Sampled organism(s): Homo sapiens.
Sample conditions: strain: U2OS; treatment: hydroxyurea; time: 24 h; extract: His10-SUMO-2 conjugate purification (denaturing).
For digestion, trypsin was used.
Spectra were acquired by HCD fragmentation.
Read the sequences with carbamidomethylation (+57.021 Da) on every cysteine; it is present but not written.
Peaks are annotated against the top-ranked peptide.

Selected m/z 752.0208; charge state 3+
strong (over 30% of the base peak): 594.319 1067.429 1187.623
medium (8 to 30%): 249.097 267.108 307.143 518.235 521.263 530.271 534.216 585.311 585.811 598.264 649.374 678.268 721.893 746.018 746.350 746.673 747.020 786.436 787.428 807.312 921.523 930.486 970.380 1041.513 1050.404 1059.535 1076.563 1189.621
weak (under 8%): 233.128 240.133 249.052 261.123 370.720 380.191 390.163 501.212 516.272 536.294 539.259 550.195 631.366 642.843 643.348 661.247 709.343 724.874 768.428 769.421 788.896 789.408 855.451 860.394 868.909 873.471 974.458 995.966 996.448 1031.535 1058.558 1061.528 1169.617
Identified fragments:
233.128 → internal-PY-28
249.097 → b2-18
261.123 → internal-PY
267.108 → b2
307.143 → y2
380.191 → b3
390.163 → internal-PYE
501.212 → y4-17
518.235 → y4
521.263 → b9-18^2+
530.271 → b9^2+
534.216 → y8^2+
536.294 → b4
550.195 → internal-PYEC
585.311 → b10-18^2+
585.811 → b10-17^2+
594.319 → b10^2+
598.264 → y9^2+
631.366 → b5-18
642.843 → b11^2+
643.348 → b11^2+ M+1
649.374 → b5
661.247 → y5-17
678.268 → y5
746.018 → precursor-18^3+
746.350 → precursor-17^3+
768.428 → b6-18
786.436 → b6
788.896 → b13^2+
807.312 → y6
855.451 → b7-18
860.394 → b14-17^2+
868.909 → b14^2+
873.471 → b7
930.486 → b8
970.380 → y7
974.458 → b16^2+
1031.535 → a9
1041.513 → b9-18
1050.404 → y8-17
1059.535 → b9
1067.429 → y8
1169.617 → b10-18
1187.623 → b10
Candidates: {"EHLRIHSGEKPYECPNCK": "99%"}
Molecular formula: C95H148N30O30S2
Error: -0.6 ppm
Share of listed intensity explained: 81%
Backbone bonds with an ion: 14 of 17
Neutral mass: 2253.041 Da
Residues whose order the peaks leave open: E1-H2, P15-N16, C17-K18